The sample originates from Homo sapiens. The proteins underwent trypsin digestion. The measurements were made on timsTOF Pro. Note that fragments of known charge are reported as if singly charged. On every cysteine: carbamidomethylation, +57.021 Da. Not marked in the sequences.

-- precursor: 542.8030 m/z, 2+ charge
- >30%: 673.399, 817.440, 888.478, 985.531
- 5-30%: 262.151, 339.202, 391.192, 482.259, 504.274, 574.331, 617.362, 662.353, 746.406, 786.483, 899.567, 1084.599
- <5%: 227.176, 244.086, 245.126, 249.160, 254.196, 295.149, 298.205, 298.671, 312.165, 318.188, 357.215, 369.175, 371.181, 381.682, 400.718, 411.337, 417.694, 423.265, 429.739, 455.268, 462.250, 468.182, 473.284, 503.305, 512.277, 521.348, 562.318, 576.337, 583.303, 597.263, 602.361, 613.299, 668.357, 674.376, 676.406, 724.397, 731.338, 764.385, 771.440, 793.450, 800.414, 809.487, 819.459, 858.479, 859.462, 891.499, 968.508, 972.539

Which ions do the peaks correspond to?
985.53: y9+, 888.48: y8+, 817.44: y7+, 617.36: y5+, 1084.60: precursor+, 746.41: y6+, 504.27: y4+, 339.20: b4+, 482.26: internal-PAAEL, 262.15: y2+, 391.19: y3+, 369.18: internal-PAAE, 968.51: y9-NH3+, 245.13: y2-NH3+, 800.41: y7-NH3+, 676.41: b7-H2O+, 227.18: internal-LL

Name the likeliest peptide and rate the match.
  VPAAELLESR, probability 0.99

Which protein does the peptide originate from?
Plectin (PLEC, Q15149), residues 3118 to 3127.

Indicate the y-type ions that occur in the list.
y2, y3, y4, y5, y6, y7, y8 and y9.